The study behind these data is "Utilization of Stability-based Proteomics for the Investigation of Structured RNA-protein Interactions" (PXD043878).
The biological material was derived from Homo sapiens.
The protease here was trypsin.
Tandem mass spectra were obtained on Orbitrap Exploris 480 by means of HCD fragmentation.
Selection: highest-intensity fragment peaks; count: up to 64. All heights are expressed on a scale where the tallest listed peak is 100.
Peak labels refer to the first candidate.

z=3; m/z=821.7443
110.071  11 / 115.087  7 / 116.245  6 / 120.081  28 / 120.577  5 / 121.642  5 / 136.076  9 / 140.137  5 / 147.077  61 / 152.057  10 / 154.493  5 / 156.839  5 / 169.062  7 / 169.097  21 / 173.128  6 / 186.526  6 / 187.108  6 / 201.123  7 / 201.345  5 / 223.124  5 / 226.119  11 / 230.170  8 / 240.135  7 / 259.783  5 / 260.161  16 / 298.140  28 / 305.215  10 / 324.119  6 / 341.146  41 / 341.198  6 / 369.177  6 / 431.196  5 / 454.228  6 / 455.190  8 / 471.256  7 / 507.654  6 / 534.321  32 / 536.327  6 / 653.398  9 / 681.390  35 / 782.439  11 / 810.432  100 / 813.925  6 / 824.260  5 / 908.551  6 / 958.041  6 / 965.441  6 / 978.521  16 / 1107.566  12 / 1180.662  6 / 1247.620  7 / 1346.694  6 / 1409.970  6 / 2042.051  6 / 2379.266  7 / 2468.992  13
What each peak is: 147.077 [y1 +Q], 260.161 [y2 +L], 534.321 [b3 +[+304.2071]-TGA], 681.390 [b4 +F], 810.432 [b5 +E], 978.521 [b7 +PA], 1107.566 [b8 +E], 1247.620 [b10-H2O], 1346.694 [b11-H2O], 653.398 [a4], 782.439 [a5], 169.097 [int. PA], 173.128 [int. SL-CO], 187.108 [int. SV], 201.123 [int. SL], 226.119 [int. PQ], 298.140 [int. EPA], 341.146 [int. PQD], 369.177 [int. PAEA], 454.228 [int. PQDL], 455.190 [int. NPQD], 120.081 [imm. F], 305.215 [intact tag]
Putative peptide: [+304.2071]-TGAFEPAEASVNPQDLQGSLQ (90%)
Calculated mass: 2462.2250 Da; Share of listed intensity explained: 69%; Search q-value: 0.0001; Taxon: Homo sapiens